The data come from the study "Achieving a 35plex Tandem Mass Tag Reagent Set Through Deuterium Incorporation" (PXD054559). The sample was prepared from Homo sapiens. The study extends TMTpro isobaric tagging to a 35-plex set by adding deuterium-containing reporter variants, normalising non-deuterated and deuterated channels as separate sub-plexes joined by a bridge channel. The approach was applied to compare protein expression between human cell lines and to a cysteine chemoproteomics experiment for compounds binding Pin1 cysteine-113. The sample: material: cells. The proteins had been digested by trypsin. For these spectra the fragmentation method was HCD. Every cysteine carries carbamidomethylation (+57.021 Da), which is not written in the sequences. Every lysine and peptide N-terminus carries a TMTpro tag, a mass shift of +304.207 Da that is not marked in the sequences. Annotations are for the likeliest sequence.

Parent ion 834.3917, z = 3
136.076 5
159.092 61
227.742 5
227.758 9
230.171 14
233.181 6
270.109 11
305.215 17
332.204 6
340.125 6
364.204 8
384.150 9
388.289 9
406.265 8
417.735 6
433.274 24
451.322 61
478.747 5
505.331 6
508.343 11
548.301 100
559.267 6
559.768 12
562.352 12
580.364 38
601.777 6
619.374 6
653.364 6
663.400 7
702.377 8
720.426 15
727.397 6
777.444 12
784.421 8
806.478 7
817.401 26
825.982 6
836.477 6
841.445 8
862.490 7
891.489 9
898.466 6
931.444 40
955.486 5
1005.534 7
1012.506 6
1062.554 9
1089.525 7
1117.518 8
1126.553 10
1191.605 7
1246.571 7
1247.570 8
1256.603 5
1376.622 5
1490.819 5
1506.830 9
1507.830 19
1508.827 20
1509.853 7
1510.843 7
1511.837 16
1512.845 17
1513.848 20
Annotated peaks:
159.092	imm(W)
270.109	internal-DPG
305.215	whole tag
332.204	y3-64(2+)
364.204	y3(2+)
384.150	internal-PGDN
433.274	b1
451.322	y1
548.301	b2
562.352	y2-18
580.364	y2
663.400	y3-64
702.377	b4
720.426	y4-64
727.397	y3
777.444	y5-64
784.421	y4
817.401	b5
841.445	y5
891.489	y7-64
898.466	y6
931.444	b6
955.486	y7
1005.534	y9-64
1012.506	y8
1062.554	y10-64
1089.525	a7
1117.518	b7
1126.553	y10
1246.571	b8
1247.570	b8+i
Top candidate: QDPGDNWEEGGGGGGGM[Oxidation]EK
Estimated confidence: almost certain
PTMs: oxidation on M17
Molecular formula: C91[13C]14H159N25[15N]4O39S
Monoisotopic mass: 2500.1422 Da
Intensity explained: 66%
Cleavages seen: 16 of 18
Protein match: Protein CDV3 homolog (CDV3, Q9UKY7)
Protein positions: 118-136
Protein's organism: Homo sapiens
Precursor neutral mass: 2500.153 Da
Order not fixed by the main ion series: P3-G4